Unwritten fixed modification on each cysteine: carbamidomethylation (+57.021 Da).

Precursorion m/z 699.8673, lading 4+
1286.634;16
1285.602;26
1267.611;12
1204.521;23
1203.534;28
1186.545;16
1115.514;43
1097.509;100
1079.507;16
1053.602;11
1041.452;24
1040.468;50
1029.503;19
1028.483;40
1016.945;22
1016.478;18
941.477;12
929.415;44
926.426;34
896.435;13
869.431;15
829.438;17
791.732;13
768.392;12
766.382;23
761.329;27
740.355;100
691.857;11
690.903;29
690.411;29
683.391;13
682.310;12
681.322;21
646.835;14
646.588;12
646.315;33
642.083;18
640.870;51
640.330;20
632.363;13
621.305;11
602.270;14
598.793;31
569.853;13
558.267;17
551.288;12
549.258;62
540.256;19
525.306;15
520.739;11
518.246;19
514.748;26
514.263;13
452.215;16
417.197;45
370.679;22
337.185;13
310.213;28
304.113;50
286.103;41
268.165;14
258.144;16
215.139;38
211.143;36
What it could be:
- LTPLVLKPFGNSINVYNGEPEHTEK (prob. 90%)
Error: -3.3 ppm
Bond coverage: 7 of 24
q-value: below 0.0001
Protein match: Delta(14)-sterol reductase LBR (Lbr, G3GRA0)
Observed mass: 2795.440 Da
Order not fixed by the main ion series: L1-T2, P3-K7, P8-V15, G18-E19, P20-E21, H22-K25
Labelled peaks: b2 at 215.139 | y2-H2O at 258.144 | int PLV at 310.213 | y6^2 at 370.679 | y4 at 514.263 | y9^2 at 520.739 | y10^2 at 602.270 | y6 at 740.355 | y8 at 926.426 | y18^2 at 1016.478 | y9 at 1040.468 | y10 at 1203.534

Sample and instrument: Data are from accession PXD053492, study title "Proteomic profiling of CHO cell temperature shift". The specimen is from Cricetulus griseus. Sample details: strain: CHO-K1 (monoclonal antibody producing); material: cells; medium: SFM-II; treatment: temperature shift to 31 °C. The digest was prepared with trypsin. The mass spectrometer used was Orbitrap Eclipse, with HCD as the fragmentation method.